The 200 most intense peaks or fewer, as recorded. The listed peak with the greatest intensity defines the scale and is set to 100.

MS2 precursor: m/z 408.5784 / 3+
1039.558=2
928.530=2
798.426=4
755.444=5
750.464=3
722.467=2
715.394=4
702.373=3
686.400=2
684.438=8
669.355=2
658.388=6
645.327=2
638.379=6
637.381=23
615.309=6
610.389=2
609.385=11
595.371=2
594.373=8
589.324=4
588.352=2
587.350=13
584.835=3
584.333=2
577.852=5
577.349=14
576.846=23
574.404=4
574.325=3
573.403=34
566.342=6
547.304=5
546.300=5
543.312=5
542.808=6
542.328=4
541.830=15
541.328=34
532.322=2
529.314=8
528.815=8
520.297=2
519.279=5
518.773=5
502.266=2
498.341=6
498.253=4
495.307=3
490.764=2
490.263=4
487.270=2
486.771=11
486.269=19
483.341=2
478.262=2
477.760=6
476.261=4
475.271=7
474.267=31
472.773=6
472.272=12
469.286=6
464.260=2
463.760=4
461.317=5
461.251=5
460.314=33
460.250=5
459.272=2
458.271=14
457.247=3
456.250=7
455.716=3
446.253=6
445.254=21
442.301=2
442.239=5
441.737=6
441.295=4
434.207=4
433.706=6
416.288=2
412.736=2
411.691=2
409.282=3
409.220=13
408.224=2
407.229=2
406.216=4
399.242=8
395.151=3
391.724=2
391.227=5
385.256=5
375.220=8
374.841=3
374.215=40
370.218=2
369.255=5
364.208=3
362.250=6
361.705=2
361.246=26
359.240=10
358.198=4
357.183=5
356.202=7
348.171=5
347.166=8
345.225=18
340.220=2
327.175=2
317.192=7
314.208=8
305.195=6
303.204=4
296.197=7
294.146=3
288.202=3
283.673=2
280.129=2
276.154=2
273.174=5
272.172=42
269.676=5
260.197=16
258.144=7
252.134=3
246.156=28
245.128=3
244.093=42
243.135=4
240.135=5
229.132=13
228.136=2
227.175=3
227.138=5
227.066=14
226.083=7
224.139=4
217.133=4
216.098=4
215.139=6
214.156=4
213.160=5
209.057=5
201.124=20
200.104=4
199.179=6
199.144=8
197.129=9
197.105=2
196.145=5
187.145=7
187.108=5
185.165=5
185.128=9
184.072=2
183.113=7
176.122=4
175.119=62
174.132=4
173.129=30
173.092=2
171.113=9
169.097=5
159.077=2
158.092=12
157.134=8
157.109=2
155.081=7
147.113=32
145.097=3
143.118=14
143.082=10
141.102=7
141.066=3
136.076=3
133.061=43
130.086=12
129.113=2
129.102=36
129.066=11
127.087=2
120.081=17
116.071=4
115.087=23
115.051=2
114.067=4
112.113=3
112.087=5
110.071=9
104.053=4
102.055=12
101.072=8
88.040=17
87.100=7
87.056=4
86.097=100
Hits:
1. AAGRLPALEVAR | firm
Modified residues: none
Formula: C53H94N18O15
Theoretical neutral mass: 1222.7146 Da
Bonds covered: 11 of 11
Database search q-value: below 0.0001
From protein: non-specific serine/threonine protein kinase (FRAAL3292, Q0RKM1)
Taxon: Frankia alni
Observed mass: 1222.713 Da
Residues whose order the peaks leave open: none
Fragment ions:
immonium L/I: 86.097
immonium L/I isotope: 87.100
immonium E: 102.055
immonium R-17: 112.087
a2: 115.087
immonium R: 129.113
b2: 143.082
y1-18: 157.109
y1-17: 158.092
y1: 175.119
y1 isotope: 176.122
b3: 200.104
y2-17: 229.132
y2: 246.156
b6^2+: 283.673
y3: 345.225
b4: 356.202
a5: 441.295
a5 isotope: 442.301
y4-18: 456.250
y4-17: 457.247
b5: 469.286
y4: 474.267
y4 isotope: 475.271
y10-18^2+: 532.322
y10^2+: 541.328
y10^2+ isotope: 541.830
y10^2+ 2nd isotope: 542.328
b6: 566.342
y11^2+: 576.846
y11^2+ isotope: 577.349
y11^2+ 2nd isotope: 577.852
y5: 587.350
y5 isotope: 588.352
a7: 609.385
a7 isotope: 610.389
b7: 637.381
b7 isotope: 638.379
y6: 658.388
a8: 722.467
b8: 750.464
y7: 755.444

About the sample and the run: Sample origin: Frankia alni ACN14a. Conditions of this sample: strain: ACN14a. Digestion protease: trypsin. Source instrument: Q Exactive.